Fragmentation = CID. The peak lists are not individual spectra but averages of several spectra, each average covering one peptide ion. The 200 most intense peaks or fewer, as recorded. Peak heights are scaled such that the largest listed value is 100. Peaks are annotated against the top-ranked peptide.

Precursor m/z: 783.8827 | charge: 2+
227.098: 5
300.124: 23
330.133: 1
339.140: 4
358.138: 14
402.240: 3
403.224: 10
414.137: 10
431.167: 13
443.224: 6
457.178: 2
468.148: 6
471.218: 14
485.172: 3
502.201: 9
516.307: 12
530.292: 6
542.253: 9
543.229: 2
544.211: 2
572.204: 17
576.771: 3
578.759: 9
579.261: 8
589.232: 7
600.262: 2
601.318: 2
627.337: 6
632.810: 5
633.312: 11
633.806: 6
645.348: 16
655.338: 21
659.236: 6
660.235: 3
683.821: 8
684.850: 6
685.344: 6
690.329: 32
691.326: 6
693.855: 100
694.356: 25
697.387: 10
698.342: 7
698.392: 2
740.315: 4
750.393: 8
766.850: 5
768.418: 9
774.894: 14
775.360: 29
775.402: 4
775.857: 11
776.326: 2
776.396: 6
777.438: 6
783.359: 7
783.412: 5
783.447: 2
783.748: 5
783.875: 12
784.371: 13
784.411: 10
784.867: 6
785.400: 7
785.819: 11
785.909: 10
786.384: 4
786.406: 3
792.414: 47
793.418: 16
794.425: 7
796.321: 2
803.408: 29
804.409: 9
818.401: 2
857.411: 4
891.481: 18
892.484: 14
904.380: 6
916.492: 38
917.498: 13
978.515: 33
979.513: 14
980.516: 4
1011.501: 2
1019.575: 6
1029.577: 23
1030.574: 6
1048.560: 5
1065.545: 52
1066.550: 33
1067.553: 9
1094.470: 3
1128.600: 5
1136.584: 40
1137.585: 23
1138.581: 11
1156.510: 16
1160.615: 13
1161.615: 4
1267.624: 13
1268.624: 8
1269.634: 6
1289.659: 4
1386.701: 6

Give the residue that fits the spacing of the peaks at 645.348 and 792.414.
It works out to 147.066, which fits phenylalanine (F) (residue mass 147.068).

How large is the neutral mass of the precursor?
It comes to 1565.751 Da, via (m/z − 1.00728) × 2.

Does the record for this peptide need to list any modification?
No modification to report.

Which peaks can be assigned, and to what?
300.124 b3 | 403.224 y3 | 414.137 b4-NH3 | 431.167 b4 | 485.172 b5-NH3 | 502.201 b5 | 516.307 y4 | 572.204 b6-NH3 | 589.232 b6 | 627.337 y5-H2O | 645.348 y5 | 659.236 b7-NH3 | 660.235 b7-NH3 iso1 | 698.342 y12^2+ | 783.875 parent^2+ | 784.371 parent^2+ iso1 | 784.867 parent^2+ iso2 | 792.414 y6 | 793.418 y6 iso1 | 794.425 y6 iso2 | 891.481 y7 | 892.484 y7 iso1 | 904.380 b9-H2O | 978.515 y8 | 979.513 y8 iso1 | 980.516 y8 iso2 | 1065.545 y9 | 1066.550 y9 iso1 | 1067.553 y9 iso2 | 1136.584 y10 | 1137.585 y10 iso1 | 1138.581 y10 iso2 | 1267.624 y11 | 1268.624 y11 iso1 | 1269.634 y11 iso2

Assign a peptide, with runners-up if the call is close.
1. GNQMASSVFEILDR (99%)

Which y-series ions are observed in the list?
y3, y4, y5, y6, y7, y8, y9, y10, y11 and y12.

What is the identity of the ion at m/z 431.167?
The ion observed at m/z 431.167 is b4. It represents the first 4 residues (GNQM), charge 1+.

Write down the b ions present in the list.
b3, b4, b5 and b6.